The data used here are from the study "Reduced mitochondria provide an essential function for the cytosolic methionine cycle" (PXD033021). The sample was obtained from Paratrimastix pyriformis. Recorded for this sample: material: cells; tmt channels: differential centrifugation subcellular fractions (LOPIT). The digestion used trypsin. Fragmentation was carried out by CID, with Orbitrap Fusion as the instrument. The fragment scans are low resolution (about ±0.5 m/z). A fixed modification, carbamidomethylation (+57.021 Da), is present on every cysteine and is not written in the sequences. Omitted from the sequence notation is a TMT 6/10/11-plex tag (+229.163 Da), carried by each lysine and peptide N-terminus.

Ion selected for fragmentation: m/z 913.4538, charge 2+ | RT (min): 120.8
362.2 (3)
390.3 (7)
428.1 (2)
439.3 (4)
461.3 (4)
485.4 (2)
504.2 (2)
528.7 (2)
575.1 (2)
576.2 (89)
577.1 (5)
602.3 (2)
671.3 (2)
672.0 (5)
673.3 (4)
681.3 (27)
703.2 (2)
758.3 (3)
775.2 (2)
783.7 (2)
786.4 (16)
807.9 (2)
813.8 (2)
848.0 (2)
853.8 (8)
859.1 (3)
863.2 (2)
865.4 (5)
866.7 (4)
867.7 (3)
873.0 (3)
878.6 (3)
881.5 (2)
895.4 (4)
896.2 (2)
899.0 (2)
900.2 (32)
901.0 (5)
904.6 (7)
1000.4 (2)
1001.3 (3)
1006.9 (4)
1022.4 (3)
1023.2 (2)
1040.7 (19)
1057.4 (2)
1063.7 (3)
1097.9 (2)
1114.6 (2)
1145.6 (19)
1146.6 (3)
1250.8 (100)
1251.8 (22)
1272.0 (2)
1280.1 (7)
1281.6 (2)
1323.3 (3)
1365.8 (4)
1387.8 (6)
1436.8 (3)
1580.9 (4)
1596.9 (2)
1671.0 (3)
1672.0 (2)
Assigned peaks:
* 439.3 = y3
* 681.3 = y5
* 1040.7 = y8
* 1250.8 = y10
* 1365.8 = y11
* 1436.8 = y12
* 390.3 = b1
* 461.3 = b2
* 576.2 = b3
* 673.3 = b4
* 786.4 = b5
* 1145.6 = b8
* 1387.8 = b10
* 1022.4 = y8-H2O
* 865.4 = b6-H2O
* 362.2 = a1
* 758.3 = a5
* 904.6 = parent-H2O++
* 577.1 = b3 iso1
* 1146.6 = b8 iso1
* 1251.8 = y10 iso1
Likeliest peptide: CADPIPFDIEYTR
Conf.: confident
Mods: only the fixed ones; Intensity explained: 71%; Protein match: Pyrophosphate--fructose 6-phosphate 1-phosphotransferase (PAPYR_9092, A0ABQ8UDD2); Location: 329-341; Taxon: Paratrimastix pyriformis; Stretches of unproven order: P6-D8, I9-E10, Y11-R13